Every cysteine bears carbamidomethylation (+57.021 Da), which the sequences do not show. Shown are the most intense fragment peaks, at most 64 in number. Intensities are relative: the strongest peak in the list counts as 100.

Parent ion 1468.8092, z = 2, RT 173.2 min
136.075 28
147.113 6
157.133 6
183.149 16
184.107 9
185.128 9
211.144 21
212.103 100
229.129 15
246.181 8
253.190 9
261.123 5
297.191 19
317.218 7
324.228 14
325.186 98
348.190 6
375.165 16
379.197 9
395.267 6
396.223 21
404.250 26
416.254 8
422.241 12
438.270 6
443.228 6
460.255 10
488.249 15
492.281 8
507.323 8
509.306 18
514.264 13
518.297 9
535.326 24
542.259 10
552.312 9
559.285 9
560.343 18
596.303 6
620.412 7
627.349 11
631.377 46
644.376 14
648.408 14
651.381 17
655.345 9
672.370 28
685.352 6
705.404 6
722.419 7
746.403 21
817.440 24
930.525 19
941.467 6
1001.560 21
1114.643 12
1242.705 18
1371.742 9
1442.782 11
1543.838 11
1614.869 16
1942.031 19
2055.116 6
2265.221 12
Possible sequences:
1) ALYPNLPIIGGNVATAEGALALADAGVSAVK (high)
Monoisotopic mass: 2935.6019 Da | Error: +0.7 ppm | Matched intensity: 77% | Cleavages seen: 22 of 30 | Order not fixed by the main ion series: A1-L2, P4-N5, P7-I8, G10-V13, G18-A19, G26-V27
Ions assigned:
imm(Y): 136.075
y1: 147.113
a2: 157.133
int. LP-CO: 183.149
int. PN-CO: 184.107
b2: 185.128
int. LP: 211.144
int. PN: 212.103
y2: 246.181
int. YP: 261.123
y3: 317.218
int. LPI: 324.228
int. PNL: 325.186
b3: 348.190
int. YPN: 375.165
y4: 404.250
int. PNLP: 422.241
int. NLPI: 438.270
int. LYPN: 488.249
int. PNLPI: 535.326
b5-NH3: 542.259
int. PIIGGN: 552.312
b5: 559.285
y6: 560.343
y7: 631.377
a6: 644.376
int. PNLPII: 648.408
b6-NH3: 655.345
b6: 672.370
y8: 746.403
y9: 817.440
y10: 930.525
y11: 1001.560
y12: 1114.643
y14: 1242.705
y15: 1371.742
y16: 1442.782
y17: 1543.838
y18: 1614.869
y22: 1942.031
y23: 2055.116

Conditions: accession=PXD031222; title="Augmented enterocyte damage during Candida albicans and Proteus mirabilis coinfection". The study's record names Candida albicans and Proteus mirabilis HI4320. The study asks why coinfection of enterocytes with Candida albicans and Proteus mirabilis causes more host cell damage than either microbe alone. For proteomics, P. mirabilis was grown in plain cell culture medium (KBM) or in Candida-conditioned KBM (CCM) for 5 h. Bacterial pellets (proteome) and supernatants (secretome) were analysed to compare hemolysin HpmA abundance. The sample: strain: HI4320; medium: KBM cell culture medium; treatment: none (unconditioned medium); time: 5 h. The digestion used trypsin. Instrument: Q Exactive HF.